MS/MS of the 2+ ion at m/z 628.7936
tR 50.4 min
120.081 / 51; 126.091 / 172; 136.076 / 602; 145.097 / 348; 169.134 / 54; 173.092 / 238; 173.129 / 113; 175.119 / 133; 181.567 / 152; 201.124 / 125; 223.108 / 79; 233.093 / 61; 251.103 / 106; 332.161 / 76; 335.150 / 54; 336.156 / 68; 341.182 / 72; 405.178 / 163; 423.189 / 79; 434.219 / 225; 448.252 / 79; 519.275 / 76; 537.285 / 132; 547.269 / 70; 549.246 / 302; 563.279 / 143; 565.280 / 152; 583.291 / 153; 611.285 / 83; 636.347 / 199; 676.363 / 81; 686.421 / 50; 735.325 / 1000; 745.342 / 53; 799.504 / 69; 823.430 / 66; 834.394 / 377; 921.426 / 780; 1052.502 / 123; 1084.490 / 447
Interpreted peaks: [(175.119, "y1"), (335.150, "y2"), (434.219, "y3"), (549.246, "y4"), (735.325, "y5"), (834.394, "y6"), (921.426, "y7"), (1084.490, "y8"), (173.092, "b2"), (336.156, "b3"), (423.189, "b4"), (405.178, "b4-H2O"), (145.097, "a2"), (223.108, "internal YS-CO"), (233.093, "internal YS-H2O"), (251.103, "internal YS"), (136.076, "imm Y")]
Possible peptides:
1. TAYSVWDVC(cam)R (prob. 0.99)
PTMs: carbamidomethylation on C9; Formula: C55H81N15O17S; Precursor error: +5.6 ppm; Matched intensity: 68%; Backbone bonds with an ion: 8 of 9; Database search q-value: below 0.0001; Order not fixed by the main ion series: T1-A2

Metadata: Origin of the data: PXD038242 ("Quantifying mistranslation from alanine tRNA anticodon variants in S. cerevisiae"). The sample originates from Saccharomyces cerevisiae. Recorded for this sample: material: cells; medium: medium lacking leucine and uracil. The enzyme used for digestion was trypsin. Fragmentation: HCD; instrument: Orbitrap Eclipse.